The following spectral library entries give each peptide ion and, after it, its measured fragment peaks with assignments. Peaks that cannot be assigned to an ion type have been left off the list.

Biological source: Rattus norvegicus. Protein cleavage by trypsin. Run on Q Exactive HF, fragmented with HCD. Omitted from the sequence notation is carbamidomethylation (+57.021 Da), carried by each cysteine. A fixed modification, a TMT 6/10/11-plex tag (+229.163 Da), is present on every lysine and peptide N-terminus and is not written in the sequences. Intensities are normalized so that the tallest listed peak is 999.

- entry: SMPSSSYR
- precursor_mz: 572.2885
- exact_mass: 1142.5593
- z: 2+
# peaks
827.368	119 = y7
806.388	323 = b6
788.379	115 = b6-H2O
719.361	140 = b5
696.333	283 = y6
448.243	255 = b2
420.248	107 = a2
321.157	165 = y2-NH3
317.203	264 = b1
230.171	999 = whole tag
175.119	812 = y1
158.093	251 = y1-NH3
136.076	364 = immonium Y
112.088	158 = immonium R-NH3
Assignment confidence: 0.98

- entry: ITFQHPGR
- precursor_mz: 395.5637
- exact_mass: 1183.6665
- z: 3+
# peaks
719.431	293 = b4
691.435	99 = a4
594.314	38 = y5
591.372	275 = b3
577.288	29 = y5-NH3
573.363	50 = b3-H2O
563.376	64 = a3
466.254	169 = y4
448.241	29 = y4-H2O
444.304	277 = b2
426.295	50 = b2-H2O
389.887	28 = parent-NH3^3
377.186	17 = internal TFQ
343.255	138 = b1
329.194	890 = y3
315.260	63 = a1
312.168	96 = y3-NH3
311.184	32 = y3-H2O
235.120	21 = internal HP
233.630	71 = y4^2
232.141	59 = y2
230.171	138 = whole tag
215.114	50 = y2-NH3
175.119	476 = y1
165.101	57 = y3^2
158.093	88 = y1-NH3
155.082	24 = internal PG
120.081	364 = immonium F
112.087	59 = immonium R-NH3
110.072	999 = immonium H
101.072	157 = immonium Q
Assignment confidence: 0.99

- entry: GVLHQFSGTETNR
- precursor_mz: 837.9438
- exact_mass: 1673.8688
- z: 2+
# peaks
1500.742	140 = b12
1289.628	266 = y11
1176.543	622 = y10
1039.479	393 = y9
829.434	689 = parent-NH3^2
828.938	371 = parent-H2O^2
764.347	126 = y7
636.407	398 = b4
608.411	139 = a4
499.346	676 = b3
390.209	300 = y3
386.260	606 = b2
358.266	316 = a2
287.191	223 = b1
230.171	999 = whole tag
175.119	408 = y1
Assignment confidence: 0.99

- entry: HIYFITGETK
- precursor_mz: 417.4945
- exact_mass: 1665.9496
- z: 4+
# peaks
903.537	54 = b5
790.447	475 = b4
762.452	60 = a4
746.427	184 = y5-H2O
645.379	252 = y4-H2O
643.378	581 = b3
588.357	109 = y3-H2O
493.790	78 = b6-H2O^2
480.314	491 = b2
477.325	569 = y2
459.315	51 = y2-H2O
452.323	33 = a2
395.726	283 = b4^2
376.276	999 = y1
367.229	589 = b1
339.238	58 = a1
322.192	254 = b3^2
311.140	84 = internal YF
288.119	38 = internal TGE
283.144	112 = internal YF-CO
272.161	37 = internal ITG
261.160	54 = internal FI
240.660	49 = b2^2
239.165	122 = y2^2
233.165	204 = internal FI-CO
230.171	296 = whole tag
215.139	59 = internal IT
197.129	67 = internal IT-H2O
187.145	34 = internal IT-CO
187.072	119 = internal GE
184.119	49 = b1^2
159.076	91 = internal TG
136.076	579 = immonium Y
120.081	646 = immonium F
110.072	85 = immonium H
102.056	359 = immonium E
Assignment confidence: 0.99

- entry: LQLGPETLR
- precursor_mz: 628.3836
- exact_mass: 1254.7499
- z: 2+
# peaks
1081.651	76 = b8
968.570	103 = b7
913.510	200 = y8
867.519	141 = b6
785.452	125 = y7
672.371	151 = y6
641.421	198 = b4
584.397	149 = b3
471.317	218 = b2
389.250	130 = y3
371.240	224 = y3-H2O
343.255	335 = b1
315.260	183 = a1
288.204	158 = y2
271.176	69 = y2-NH3
230.171	999 = whole tag
175.119	764 = y1
158.093	139 = y1-NH3
112.087	76 = immonium R-NH3
102.055	131 = immonium E
Assignment confidence: 0.99